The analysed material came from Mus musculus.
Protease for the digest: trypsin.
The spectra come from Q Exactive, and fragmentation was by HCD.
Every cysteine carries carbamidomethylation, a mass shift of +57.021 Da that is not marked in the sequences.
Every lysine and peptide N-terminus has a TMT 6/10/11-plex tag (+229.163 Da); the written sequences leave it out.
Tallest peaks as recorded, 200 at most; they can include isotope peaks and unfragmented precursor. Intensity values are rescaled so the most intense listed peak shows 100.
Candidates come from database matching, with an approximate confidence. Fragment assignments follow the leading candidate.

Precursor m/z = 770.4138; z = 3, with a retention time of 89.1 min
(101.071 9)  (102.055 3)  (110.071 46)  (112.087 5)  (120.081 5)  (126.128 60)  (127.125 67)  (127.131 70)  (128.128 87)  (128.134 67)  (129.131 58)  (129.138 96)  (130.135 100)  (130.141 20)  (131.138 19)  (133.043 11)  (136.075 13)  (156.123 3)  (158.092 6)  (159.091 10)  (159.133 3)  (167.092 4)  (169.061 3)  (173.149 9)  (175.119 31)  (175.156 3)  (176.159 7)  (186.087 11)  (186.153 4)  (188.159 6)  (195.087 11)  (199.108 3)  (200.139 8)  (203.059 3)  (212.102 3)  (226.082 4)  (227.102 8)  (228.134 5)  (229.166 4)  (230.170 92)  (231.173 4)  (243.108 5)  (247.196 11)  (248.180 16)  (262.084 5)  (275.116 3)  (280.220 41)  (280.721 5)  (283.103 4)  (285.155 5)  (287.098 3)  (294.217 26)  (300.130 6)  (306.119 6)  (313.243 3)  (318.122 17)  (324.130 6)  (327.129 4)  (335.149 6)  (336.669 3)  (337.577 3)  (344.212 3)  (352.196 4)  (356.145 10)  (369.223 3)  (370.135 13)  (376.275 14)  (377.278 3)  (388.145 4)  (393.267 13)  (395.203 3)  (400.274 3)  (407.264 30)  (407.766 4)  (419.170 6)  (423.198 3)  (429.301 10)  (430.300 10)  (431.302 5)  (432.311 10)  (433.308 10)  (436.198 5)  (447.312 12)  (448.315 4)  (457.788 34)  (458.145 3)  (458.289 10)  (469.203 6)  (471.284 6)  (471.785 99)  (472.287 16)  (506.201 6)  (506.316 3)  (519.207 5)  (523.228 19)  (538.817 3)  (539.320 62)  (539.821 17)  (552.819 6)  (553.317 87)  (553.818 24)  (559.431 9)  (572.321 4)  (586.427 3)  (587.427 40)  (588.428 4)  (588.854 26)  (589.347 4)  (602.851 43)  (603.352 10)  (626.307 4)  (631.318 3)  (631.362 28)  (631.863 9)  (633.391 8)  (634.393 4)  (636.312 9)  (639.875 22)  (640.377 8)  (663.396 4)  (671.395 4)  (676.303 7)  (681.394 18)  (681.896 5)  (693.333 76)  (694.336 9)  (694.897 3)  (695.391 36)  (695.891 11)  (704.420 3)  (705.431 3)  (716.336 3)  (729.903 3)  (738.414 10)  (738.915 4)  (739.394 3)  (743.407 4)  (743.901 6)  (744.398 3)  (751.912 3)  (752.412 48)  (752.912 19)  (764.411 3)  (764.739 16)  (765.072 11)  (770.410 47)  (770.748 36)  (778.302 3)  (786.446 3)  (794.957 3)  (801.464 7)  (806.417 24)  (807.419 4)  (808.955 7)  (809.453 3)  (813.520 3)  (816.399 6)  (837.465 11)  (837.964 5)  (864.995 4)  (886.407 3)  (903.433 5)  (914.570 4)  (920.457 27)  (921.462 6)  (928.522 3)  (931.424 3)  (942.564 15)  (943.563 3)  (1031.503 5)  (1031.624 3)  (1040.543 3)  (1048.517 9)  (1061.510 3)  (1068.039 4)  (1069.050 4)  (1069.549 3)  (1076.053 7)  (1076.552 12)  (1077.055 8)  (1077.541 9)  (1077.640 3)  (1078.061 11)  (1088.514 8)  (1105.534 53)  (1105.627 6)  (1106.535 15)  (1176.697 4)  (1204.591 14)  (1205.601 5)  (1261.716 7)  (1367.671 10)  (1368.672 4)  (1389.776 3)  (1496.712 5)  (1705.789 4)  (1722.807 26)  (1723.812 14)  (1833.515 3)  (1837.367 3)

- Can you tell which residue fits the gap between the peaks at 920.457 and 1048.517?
  Delta = 128.060; match: glutamine (Q) (residue mass 128.059).

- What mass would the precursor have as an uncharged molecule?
  The expression (m/z − 1.00728) × 3 evaluates to 2308.220 Da.

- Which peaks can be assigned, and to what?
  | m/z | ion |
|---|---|
| 175.119 | y1 +R |
| 335.149 | y2 +C |
| 436.198 | y3 +T |
| 523.228 | y4 +S |
| 636.312 | y5 +L |
| 693.333 | y6 +G |
| 806.417 | y7 +I |
| 920.457 | y8 +N |
| 1048.517 | y9 +Q |
| 1105.534 | y10 +G |
| 1367.671 | y12 +YV |
| 1496.712 | y13 +E |
| 1722.807 | y15 +PE |
| 587.427 | b1 +K |
| 294.217 | b1 2+ |
| 813.520 | b3 +PE |
| 407.264 | b3 2+ |
| 942.564 | b4 +E |
| 471.785 | b4 2+ |
| 1105.627 | b5 +Y |
| 553.317 | b5 2+ |
| 602.851 | b6 2+ +V |
| 1261.716 | b7 +G |
| 631.362 | b7 2+ |
| 1389.776 | b8 +Q |
| 695.391 | b8 2+ |
| 752.412 | b9 2+ +N |
| 808.955 | b10 2+ +I |
| 837.465 | b11 2+ +G |
| 158.092 | y1-NH3 |
| 318.122 | y2-NH3 |
| 419.170 | y3-NH3 |
| 506.201 | y4-NH3 |
| 676.303 | y6-NH3 |
| 395.203 | y7-NH3 2+ |
| 903.433 | y8-NH3 |
| 1088.514 | y10-NH3 |
| 1705.789 | y15-NH3 |
| 743.407 | b9-H2O 2+ |
| 743.901 | b9-NH3 2+ |
| 928.522 | b13-H2O 2+ |
| 559.431 | a1 |
| 914.570 | a4 |
| 764.411 | parent-H2O 3+ |
| 764.739 | parent-NH3 3+ |
| 770.410 | parent 3+ |
| 186.087 | GQ internal |
| 199.108 | PE-CO internal |
| 200.139 | NI-CO internal |
| 227.102 | PE internal |
| 228.134 | NI internal |
| 243.108 | QN internal |
| 262.084 | TC internal |
| 285.155 | VGQ internal |
| 300.130 | GQN internal |
| 356.145 | PEE internal |
| 519.207 | PEEY internal |
| 101.071 | imm Q |
| 102.055 | imm E |
| 112.087 | imm R-NH3 |
| 133.043 | imm C(cam) |
| 136.075 | imm Y |
| 230.170 | cleaved tag |
| 126.128 | reporter |
| 127.125 | reporter |
| 127.131 | reporter |
| 128.128 | reporter |
| 128.134 | reporter |
| 129.131 | reporter |
| 129.138 | reporter |
| 130.135 | reporter |
| 130.141 | reporter |
| 131.138 | reporter |
| 231.173 | cleaved tag iso1 |
| 407.766 | b3 2+ iso1 |
| 472.287 | b4 2+ iso1 |
| 553.818 | b5 2+ iso1 |
| 588.428 | b1 iso1 |
| 603.352 | b6 2+ iso1 |
| 631.863 | b7 2+ iso1 |
| 694.336 | y6 iso1 |
| 695.891 | b8 2+ iso1 |
| 744.398 | b9-NH3 2+ iso1 |
| 752.912 | b9 2+ iso1 |
| 765.072 | parent-NH3 3+ iso1 |
| 770.748 | parent 3+ iso1 |
| 807.419 | y7 iso1 |
| 809.453 | b10 2+ iso1 |
| 837.964 | b11 2+ iso1 |
| 921.462 | y8 iso1 |
| 943.563 | b4 iso1 |
| 1106.535 | y10 iso1 |
| 1368.672 | y12 iso1 |
| 1723.812 | y15 iso1 |

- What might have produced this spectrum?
  KPEEYVGQNIGLSTCR, probability 0.99

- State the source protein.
  NmrA-like family domain-containing protein 1 (Nmral1, Q8K2T1), residues 213 to 228.

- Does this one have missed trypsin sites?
  There are none.